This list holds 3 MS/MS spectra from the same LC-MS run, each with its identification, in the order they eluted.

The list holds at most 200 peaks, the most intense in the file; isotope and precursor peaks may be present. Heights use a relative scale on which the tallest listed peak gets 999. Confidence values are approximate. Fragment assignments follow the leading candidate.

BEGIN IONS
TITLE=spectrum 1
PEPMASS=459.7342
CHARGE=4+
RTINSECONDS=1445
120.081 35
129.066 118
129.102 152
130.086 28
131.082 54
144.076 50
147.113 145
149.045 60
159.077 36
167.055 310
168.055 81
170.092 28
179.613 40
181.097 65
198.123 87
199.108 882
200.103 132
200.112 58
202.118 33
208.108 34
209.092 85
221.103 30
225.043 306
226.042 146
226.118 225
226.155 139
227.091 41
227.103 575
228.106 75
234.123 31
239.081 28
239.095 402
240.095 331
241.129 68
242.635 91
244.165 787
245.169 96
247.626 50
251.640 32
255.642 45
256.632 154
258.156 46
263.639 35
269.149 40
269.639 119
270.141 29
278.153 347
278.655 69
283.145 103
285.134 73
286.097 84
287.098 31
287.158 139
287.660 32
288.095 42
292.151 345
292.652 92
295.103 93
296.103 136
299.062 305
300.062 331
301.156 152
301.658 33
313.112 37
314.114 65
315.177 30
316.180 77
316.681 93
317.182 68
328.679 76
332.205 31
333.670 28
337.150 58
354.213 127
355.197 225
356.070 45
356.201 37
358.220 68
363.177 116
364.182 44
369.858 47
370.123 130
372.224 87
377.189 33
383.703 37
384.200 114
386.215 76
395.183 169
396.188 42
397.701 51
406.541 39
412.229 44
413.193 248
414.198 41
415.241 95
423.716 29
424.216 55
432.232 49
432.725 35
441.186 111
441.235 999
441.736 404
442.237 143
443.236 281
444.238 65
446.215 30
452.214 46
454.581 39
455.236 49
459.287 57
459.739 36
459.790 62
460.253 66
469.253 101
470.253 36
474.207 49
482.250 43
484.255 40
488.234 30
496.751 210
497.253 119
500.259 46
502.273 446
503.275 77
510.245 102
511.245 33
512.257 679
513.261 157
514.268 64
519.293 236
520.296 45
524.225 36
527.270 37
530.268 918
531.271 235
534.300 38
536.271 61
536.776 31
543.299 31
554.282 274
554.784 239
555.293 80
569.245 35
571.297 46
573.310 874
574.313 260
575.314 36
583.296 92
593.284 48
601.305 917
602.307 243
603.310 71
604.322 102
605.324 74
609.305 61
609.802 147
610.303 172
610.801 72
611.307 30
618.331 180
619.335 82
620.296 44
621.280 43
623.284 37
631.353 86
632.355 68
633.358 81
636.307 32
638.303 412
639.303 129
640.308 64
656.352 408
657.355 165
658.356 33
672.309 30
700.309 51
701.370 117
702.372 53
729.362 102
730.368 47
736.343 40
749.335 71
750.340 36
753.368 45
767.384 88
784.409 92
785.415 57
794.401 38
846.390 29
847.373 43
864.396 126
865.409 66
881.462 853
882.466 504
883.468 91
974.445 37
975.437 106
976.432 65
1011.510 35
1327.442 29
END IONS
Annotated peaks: 147.113 y1, 244.165 y2, 372.224 y3, 519.293 y4, 656.352 y5, 328.679 y5^2, 784.409 y6, 881.462 y7, 441.235 y7^2, 554.282 y9^2, 369.858 y9^3, 258.156 b2, 315.177 b3, 386.215 b4, 443.236 b5, 530.268 b6, 601.305 b7, 301.156 b7^2, 729.362 b8, 129.102 y1-H2O, 130.086 y1-NH3, 226.155 y2-H2O, 354.213 y3-H2O, 355.197 y3-NH3, 767.384 y6-NH3, 432.725 y7-NH3^2, 496.751 y8-H2O^2, 609.305 y10-H2O^2, 609.802 y10-NH3^2, 241.129 b2-NH3, 512.257 b6-H2O, 256.632 b6-H2O^2, 583.296 b7-H2O, 292.151 b7-H2O^2, 358.220 a4, 415.241 a5, 502.273 a6, 573.310 a7, 701.370 a8, 455.236 prec-H2O^4, 129.066 int. GA, 131.082 int. SA-CO, 159.077 int. SA, 198.123 int. QP-CO, 199.108 int. PE-CO, 200.103 int. AQ, 209.092 int. PE-H2O, 226.118 int. QP, 227.103 int. PE, 285.134 int. HF, 363.177 int. PQH, 413.193 int. QHF, 452.214 int. QPEP, 510.245 int. PQHF, 638.303 int. PQHFQ, 736.343 int. PEPQHF, 120.081 imm. F, 200.112 int. PE-CO+i, 228.106 int. PE+i, 245.169 y2+i, 292.652 b7-H2O^2+i, 301.658 b7^2+i, 356.201 y3-NH3+i, 364.182 int. PQH+i, 414.198 int. QHF+i, 441.736 y7^2+i, 442.237 y7^2+2i, 444.238 b5+i, 497.253 y8-H2O^2+i, 503.275 a6+i, 511.245 int. PQHF+i, 513.261 b6-H2O+i, 514.268 b6-H2O+2i, 520.296 y4+i, 531.271 b6+i, 554.784 y9^2+i, 574.313 a7+i, 575.314 a7+2i, 602.307 b7+i, 603.310 b7+2i, 610.303 y10-NH3^2+i, 610.801 y10-NH3^2+2i, 611.307 y10-NH3^2+3i, 639.303 int. PQHFQ+i, 640.308 int. PQHFQ+2i, 657.355 y5+i, 658.356 y5+2i, 702.372 a8+i, 730.368 b8+i, 785.415 y6+i, 882.466 y7+i, 883.468 y7+2i
Interpretation: SR[+14.0157]GAGSAQPEPQHFQPK - 90%
Modifications: methylation on R2
Monoisotopic mass: 1834.9074 Da
Mass error: +0.1 ppm
Bonds covered: 14 of 16

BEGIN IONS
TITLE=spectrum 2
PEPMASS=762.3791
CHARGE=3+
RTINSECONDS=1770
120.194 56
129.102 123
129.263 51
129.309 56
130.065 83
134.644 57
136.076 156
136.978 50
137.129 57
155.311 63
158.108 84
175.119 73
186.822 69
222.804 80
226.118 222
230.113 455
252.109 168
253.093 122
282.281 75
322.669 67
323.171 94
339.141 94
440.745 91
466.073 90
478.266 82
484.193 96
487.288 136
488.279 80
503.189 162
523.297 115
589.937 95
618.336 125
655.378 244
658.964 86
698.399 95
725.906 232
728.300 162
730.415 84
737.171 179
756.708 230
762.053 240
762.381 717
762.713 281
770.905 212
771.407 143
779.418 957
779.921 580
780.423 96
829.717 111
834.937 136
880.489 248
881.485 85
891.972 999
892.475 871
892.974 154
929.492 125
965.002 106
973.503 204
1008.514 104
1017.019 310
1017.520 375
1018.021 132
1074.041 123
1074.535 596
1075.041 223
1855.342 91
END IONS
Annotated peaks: 175.119 y1, 523.297 y5, 488.279 y9^2, 618.336 y11^2, 779.418 y14^2, 891.972 y16^2, 973.503 y17^2, 1017.019 y18^2, 1074.535 y19^2, 253.093 b2, 503.189 b4, 728.300 b6, 770.905 y14-NH3^2, 834.937 y15-NH3^2, 1008.514 y18-NH3^2, 756.708 prec-NH3^3, 762.381 prec^3, 226.118 int. PQ, 323.171 int. PQP, 136.076 imm. Y, 762.713 prec^3+i, 771.407 y14-NH3^2+i, 779.921 y14^2+i, 780.423 y14^2+2i, 892.475 y16^2+i, 892.974 y16^2+2i, 1017.520 y18^2+i, 1018.021 y18^2+2i, 1075.041 y19^2+i
Interpretation: HN[+0.9840]SYPQPPQPYPAQRPPGPR - 85%; alternatively other - 15%
Modifications: deamidation on N2
Monoisotopic mass: 2284.1137 Da
Mass error: +0.8 ppm
Bonds covered: 9 of 19

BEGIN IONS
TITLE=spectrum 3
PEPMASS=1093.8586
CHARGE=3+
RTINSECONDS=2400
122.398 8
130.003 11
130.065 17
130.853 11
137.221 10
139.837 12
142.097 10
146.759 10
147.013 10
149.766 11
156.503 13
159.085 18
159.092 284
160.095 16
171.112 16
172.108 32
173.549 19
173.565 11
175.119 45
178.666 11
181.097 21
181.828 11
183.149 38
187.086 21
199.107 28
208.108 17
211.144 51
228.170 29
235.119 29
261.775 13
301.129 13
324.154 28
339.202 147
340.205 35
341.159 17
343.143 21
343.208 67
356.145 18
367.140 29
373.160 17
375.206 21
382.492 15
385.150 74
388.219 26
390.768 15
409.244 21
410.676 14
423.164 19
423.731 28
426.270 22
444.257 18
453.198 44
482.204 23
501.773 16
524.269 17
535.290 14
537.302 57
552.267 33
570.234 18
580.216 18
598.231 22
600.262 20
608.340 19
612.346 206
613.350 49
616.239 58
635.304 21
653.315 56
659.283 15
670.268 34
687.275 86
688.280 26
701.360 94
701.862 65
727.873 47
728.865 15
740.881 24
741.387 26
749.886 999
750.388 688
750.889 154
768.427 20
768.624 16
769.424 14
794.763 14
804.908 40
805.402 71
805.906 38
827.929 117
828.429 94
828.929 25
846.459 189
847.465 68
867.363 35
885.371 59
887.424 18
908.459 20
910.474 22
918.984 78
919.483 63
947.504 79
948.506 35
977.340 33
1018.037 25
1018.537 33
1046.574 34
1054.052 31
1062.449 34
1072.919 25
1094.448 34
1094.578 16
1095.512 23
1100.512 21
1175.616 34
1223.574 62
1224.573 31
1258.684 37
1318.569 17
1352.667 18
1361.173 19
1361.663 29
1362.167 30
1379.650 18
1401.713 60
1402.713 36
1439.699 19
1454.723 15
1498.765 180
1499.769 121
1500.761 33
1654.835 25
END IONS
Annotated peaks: 175.119 y1, 343.208 y3, 172.108 y3^2, 444.257 y4, 612.346 y6, 375.206 y7^2, 846.459 y8, 423.731 y8^2, 947.504 y9, 1046.574 y10, 1175.616 y11, 1401.713 y13, 701.360 y13^2, 1498.765 y14, 749.886 y14^2, 918.984 y17^2, 1018.037 y19^2, 1361.173 y27^2, 740.881 y14-H2O^2, 804.908 y15-H2O^2, 805.402 y15-NH3^2, 910.474 y17-NH3^2, 1352.667 y27-NH3^2, 171.112 int. PT-CO, 181.097 int. PT-H2O, 183.149 int. PL-CO, 199.107 int. PT, 211.144 int. PL, 235.119 int. PH, 324.154 int. PPE, 339.202 int. PLQ, 341.159 int. WPG, 343.143 int. PGMG, 356.145 int. PEE, 409.244 int. PTPL, 453.198 int. PPEE, 537.302 int. PTPLQ, 552.267 int. PPEEV, 653.315 int. PPEEVT, 159.092 imm. W, 160.095 imm. W+i, 340.205 int. PLQ+i, 613.350 y6+i, 701.862 y13^2+i, 741.387 y14-H2O^2+i, 750.388 y14^2+i, 750.889 y14^2+2i, 805.906 y15-NH3^2+i, 847.465 y8+i, 919.483 y17^2+i, 948.506 y9+i, 1018.537 y19^2+i, 1402.713 y13+i, 1499.769 y14+i, 1500.761 y14+2i
Interpretation: RESWPGMGSGEAPTPLQPPEEVTPHPATPAR - 90%
Modifications: none
Monoisotopic mass: 3278.5779 Da
Mass error: -7.3 ppm
Bonds covered: 14 of 30

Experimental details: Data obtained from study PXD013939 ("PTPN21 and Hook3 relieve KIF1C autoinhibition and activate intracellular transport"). organism=Homo sapiens. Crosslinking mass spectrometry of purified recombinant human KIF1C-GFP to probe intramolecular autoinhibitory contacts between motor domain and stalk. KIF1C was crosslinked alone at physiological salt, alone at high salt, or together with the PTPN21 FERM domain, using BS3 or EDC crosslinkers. Purified KIF1C-GFP (with or without PTPN21-FERM) crosslinked with BS3 or EDC/sulfo-NHS, quenched, reduced, alkylated, trypsin digested, C18 stage-tip desalted; nano LC-MS/MS on Orbitrap Fusion, HCD, top speed mode. Sample details: material: purified recombinant KIF1C-GFP; treatment: none (KIF1C alone); salt: 500 mM NaCl. Digestion protease: trypsin. Note that the instrument was Orbitrap Fusion.